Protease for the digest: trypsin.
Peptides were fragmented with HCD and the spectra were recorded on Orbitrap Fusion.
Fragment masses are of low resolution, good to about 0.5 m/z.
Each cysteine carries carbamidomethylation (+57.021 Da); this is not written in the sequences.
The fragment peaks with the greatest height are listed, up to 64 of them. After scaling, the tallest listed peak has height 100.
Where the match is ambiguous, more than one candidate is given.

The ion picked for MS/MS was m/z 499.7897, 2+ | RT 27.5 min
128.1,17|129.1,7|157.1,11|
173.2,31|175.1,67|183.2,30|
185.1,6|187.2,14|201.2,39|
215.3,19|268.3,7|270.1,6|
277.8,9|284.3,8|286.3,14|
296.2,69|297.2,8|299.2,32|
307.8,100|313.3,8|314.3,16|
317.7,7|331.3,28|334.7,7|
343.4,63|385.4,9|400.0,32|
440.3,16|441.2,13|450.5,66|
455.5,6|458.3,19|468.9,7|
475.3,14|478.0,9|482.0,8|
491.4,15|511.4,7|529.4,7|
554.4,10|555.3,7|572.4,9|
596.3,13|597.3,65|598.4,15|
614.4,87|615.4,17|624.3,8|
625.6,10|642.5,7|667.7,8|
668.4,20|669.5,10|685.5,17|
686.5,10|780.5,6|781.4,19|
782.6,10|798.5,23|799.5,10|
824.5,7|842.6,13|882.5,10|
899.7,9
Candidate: LSLAPDARR
Confidence in the match: 75%
Competing matches: AELKPERR (confidence 20%)
More than one peptide fits the precursor and some of the fragments.
Fragment annotation for the first candidate: 175.1 = y1; 331.3 = y2; 614.4 = y5; 307.8 = y5²⁺; 685.5 = y6; 343.4 = y6²⁺; 798.5 = y7; 400.0 = y7²⁺; 201.2 = b2; 314.3 = b3; 597.3 = b6; 668.4 = b7; 824.5 = b8; 157.1 = y1-H2O; 313.3 = y2-H2O; 596.3 = y5-H2O; 780.5 = y7-H2O; 781.4 = y7-NH3; 183.2 = b2-H2O; 296.2 = b3-H2O; 173.2 = a2; 286.3 = a3; 598.4 = b6 isotope; 615.4 = y5 isotope; 669.5 = b7 isotope; 782.6 = y7-NH3 isotope; 799.5 = y7 isotope